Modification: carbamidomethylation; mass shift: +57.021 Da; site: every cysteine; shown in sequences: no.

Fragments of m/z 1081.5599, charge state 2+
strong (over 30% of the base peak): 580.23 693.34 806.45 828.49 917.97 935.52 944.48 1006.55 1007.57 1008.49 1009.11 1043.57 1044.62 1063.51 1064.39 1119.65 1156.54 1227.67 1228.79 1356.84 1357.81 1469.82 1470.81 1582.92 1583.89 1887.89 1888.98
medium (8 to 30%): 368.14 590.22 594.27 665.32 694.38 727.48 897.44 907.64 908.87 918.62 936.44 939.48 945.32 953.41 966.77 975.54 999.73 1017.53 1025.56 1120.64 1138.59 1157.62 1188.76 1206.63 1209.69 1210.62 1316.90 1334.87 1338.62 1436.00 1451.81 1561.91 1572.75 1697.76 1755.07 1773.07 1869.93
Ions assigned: 590.22: y5; 727.48: y6 +H; 828.49: y7 +T; 1043.57: y9 +SQ; 1156.54: y10 +L; 1227.67: y11 +A; 1356.84: y12 +E; 1469.82: y13 +I; 1582.92: y14 +I; 1697.76: y15 +D; 917.97: y16++ +H; 975.54: y17++ +D; 580.23: b5; 693.34: b6 +I; 806.45: b7 +I; 935.52: b8 +E; 1006.55: b9 +A; 1119.65: b10 +L; 1206.63: b11 +S; 1334.87: b12 +Q; 1572.75: b14 +TH; 1773.07: b16 +TV; 1887.89: b17 +D; 944.48: b17++; 939.48: y8-NH3; 1138.59: y10-H2O; 1209.69: y11-H2O; 1338.62: y12-H2O; 1451.81: y13-H2O; 1188.76: b11-H2O; 1869.93: b17-H2O; 665.32: a6; 694.38: b6 M+1; 936.44: b8 M+1; 1007.57: b9 M+1; 1044.62: y9 M+1; 1120.64: b10 M+1; 1157.62: y10 M+1; 1228.79: y11 M+1; 1357.81: y12 M+1; 1470.81: y13 M+1; 1583.89: y14 M+1; 1888.98: b17 M+1
Likeliest peptide: LVDHDIIEALSQTHTVDQK 99%
Formula: C93H152N26O33 | Mass error: +1.7 ppm | Bonds covered: 15 of 18 | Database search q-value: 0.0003 | Species: Thermaerobacillus caldiproteolyticus | Precursor neutral mass: 2161.105 Da | Stretches of unproven order: L1-V2, T15-V16, Q18-K19

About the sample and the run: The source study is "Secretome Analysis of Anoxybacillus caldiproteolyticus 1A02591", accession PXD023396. Organism: Thermaerobacillus caldiproteolyticus. Conditions of this sample: strain: 1A02591; material: culture supernatant (secretome); medium: casein medium (0.3% casein, 0.2% yeast extract, artificial seawater, pH 7.5); time: 12 h growth at 55°C; extract: TCA/acetone precipitated proteins, trypsin digest; genome: JAEILW000000000. Cleaved with trypsin. Spectra from LTQ Orbitrap Elite, fragmentation method CID. Low-resolution MS/MS; allow 0.5 m/z on fragment masses.